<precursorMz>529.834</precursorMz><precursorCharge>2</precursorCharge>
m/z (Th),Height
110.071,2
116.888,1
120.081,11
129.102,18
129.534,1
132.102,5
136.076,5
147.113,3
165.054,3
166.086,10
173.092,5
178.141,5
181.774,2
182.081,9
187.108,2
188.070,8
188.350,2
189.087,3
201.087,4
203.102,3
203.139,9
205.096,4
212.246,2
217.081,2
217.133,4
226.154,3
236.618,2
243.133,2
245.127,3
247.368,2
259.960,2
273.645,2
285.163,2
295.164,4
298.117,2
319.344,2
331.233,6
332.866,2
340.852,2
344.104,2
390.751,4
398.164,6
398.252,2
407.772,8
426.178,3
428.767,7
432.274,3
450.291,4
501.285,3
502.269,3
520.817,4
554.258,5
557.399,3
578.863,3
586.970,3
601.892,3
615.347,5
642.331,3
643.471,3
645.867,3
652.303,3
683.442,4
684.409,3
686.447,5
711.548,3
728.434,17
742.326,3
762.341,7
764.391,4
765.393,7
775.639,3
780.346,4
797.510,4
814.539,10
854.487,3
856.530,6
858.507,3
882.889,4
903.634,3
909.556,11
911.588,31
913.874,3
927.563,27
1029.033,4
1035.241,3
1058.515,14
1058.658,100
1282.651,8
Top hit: FPKELLKAL
P(correct): 0.99
Mods: none | Chemical formula: C52H87N11O12 | Intensity explained: 51% | Backbone bonds with an ion: 8 of 8 | Species: Homo sapiens | Residues the ladder does not order: none
Assignments: y1 (132.102); y2 (203.139); y3 (331.233); y5 (557.399); y6 (686.447); y7 (814.539); y7 2+ (407.772); y8 (911.588); b2 (245.127); b4 (502.269); b5 (615.347); b6 (728.434); b7 (856.530); b7 2+ (428.767); b8 (927.563); y7-NH3 (797.510); b8-H2O (909.556); a2 (217.133); prec (1058.658); Imm-F (120.081)

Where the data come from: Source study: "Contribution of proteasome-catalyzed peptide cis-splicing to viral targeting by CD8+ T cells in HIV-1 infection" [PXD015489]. The sample under study is from Homo sapiens. Cells lysed, HLA-I complexes immunoprecipitated with W6/32, peptides acid-eluted, RP-HPLC fractionated (odd/even pools without beta2-microglobulin), label-free LC-MS/MS on Orbitrap Fusion Lumos with de novo sequencing. Sample details: strain: C8166; material: T cell line cells; treatment: HIV-1 IIIB infection; extract: HLA class I-bound peptides (W6/32 immunoprecipitation). There was no protease digestion in this experiment. Instrument | Orbitrap Fusion Lumos.